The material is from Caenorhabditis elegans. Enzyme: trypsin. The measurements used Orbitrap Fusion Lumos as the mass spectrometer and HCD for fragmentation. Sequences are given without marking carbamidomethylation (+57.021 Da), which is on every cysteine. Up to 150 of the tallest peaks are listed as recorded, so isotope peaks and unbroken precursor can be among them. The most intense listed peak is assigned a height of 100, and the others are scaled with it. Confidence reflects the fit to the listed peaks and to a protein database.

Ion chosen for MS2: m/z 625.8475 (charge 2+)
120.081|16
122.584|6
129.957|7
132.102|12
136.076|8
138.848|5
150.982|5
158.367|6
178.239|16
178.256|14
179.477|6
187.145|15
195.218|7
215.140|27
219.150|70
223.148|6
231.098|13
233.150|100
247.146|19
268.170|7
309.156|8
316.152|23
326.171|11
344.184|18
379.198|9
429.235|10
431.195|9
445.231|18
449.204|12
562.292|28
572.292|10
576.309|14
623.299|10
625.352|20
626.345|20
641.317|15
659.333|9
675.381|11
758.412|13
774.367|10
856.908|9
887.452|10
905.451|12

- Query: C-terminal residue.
  Leucine or isoleucine, written L/I.

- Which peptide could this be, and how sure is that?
  FVSDIITEITL (confident)

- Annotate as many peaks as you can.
  132.102 = y1+ | 233.150 = y2+ | 247.146 = b2+ | 449.204 = b4+ | 562.292 = b5+ | 675.381 = b6+ | 905.451 = b8+ | 215.140 = y2-H2O+ | 431.195 = b4-H2O+ | 758.412 = b7-H2O+ | 887.452 = b8-H2O+ | 219.150 = a2+ | 231.098 = TE internal | 316.152 = SDI internal | 326.171 = ITE-H2O internal | 344.184 = ITE internal | 429.235 = SDII internal | 445.231 = TEIT internal | 120.081 = imm F

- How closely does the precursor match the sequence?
  m/z (calc) = 625.8476; error = -0.1 ppm.

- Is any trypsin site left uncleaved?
  None present.

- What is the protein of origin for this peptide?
  Purine nucleoside phosphorylase (pnp-1, U4PSA1), residues 308 to 318.

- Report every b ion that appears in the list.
  b2, b4, b5, b6 and b8.